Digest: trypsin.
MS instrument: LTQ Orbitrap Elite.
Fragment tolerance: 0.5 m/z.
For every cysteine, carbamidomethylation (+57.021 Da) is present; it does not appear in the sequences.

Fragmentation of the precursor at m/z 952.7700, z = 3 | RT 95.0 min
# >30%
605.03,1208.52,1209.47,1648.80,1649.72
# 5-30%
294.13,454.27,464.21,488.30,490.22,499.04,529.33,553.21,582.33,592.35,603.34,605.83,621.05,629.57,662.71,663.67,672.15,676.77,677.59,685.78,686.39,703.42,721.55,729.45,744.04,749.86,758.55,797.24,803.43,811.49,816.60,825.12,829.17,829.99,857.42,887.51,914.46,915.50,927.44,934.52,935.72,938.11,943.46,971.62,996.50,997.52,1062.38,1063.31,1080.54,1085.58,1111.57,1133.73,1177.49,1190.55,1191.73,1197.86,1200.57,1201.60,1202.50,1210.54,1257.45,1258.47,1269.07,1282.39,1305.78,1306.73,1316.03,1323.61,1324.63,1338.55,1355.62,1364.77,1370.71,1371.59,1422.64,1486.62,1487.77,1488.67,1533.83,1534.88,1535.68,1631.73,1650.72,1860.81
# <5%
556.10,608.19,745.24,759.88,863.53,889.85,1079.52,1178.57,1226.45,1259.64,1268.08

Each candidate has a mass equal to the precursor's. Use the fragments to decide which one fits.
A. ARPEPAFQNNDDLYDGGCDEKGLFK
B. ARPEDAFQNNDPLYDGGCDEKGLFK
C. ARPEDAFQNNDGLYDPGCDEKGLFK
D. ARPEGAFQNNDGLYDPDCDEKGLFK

Final answer: D, ARPEGAFQNNDGLYDPDCDEKGLFK. The number of matched b and y ions is 15 for A, 20 for B, 18 for C and 33 for D.

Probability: 99%
Identified fragments: 294.13 (y2); 454.27 (b4); 464.21 (y4); 499.04 (y8²⁺); 582.33 (b6); 592.35 (y5); 605.03 (y10²⁺); 629.57 (b12²⁺ or y16³⁺); 676.77 (b13-H2O²⁺); 685.78 (b13²⁺); 703.42 (y6-H2O); 721.55 (y6); 729.45 (b7); 744.04 (y12²⁺); 758.55 (b14-H2O²⁺); 825.12 (b15²⁺); 829.17 (y14²⁺); 857.42 (b8); 934.52 (y16-H2O²⁺); 971.62 (b9); 996.50 (y8); 1085.58 (b10); 1111.57 (y9); 1190.55 (y10-H2O); 1191.73 (y10-H2O 13C); 1200.57 (b11); 1201.60 (b11 13C); 1208.52 (y10); 1209.47 (y10 13C); 1282.39 (b23²⁺); 1323.61 (y11); 1324.63 (y11 13C); 1355.62 (b24²⁺); 1370.71 (b13); 1371.59 (b13 13C); 1486.62 (y12); 1487.77 (y12 13C); 1533.83 (b14); 1534.88 (b14 13C); 1631.73 (b15-NH3); 1648.80 (b15); 1649.72 (b15 13C); 1860.81 (b17)